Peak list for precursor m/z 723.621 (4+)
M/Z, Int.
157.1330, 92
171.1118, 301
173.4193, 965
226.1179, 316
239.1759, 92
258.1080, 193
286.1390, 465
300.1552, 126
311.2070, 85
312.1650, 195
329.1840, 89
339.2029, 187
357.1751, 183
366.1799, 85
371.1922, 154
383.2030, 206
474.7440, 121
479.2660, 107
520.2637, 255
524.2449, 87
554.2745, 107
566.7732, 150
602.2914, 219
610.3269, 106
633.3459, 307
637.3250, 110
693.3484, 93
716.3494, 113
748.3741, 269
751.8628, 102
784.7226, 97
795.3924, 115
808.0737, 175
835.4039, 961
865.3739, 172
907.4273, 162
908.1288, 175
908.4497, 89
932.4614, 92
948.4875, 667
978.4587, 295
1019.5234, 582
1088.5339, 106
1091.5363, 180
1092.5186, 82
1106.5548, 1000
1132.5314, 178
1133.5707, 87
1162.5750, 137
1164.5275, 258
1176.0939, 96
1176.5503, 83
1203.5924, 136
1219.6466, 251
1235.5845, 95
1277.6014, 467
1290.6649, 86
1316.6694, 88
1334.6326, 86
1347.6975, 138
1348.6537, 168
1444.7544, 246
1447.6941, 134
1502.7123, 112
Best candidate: no peptide assigned

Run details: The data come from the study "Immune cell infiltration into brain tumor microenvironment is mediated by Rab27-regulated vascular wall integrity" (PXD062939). The sample derives from Mus musculus. Sample conditions: genotype: Rab27a/b double heterozygous; time: 3 months of age. Digestion: trypsin. Instrument of acquisition: Orbitrap Fusion.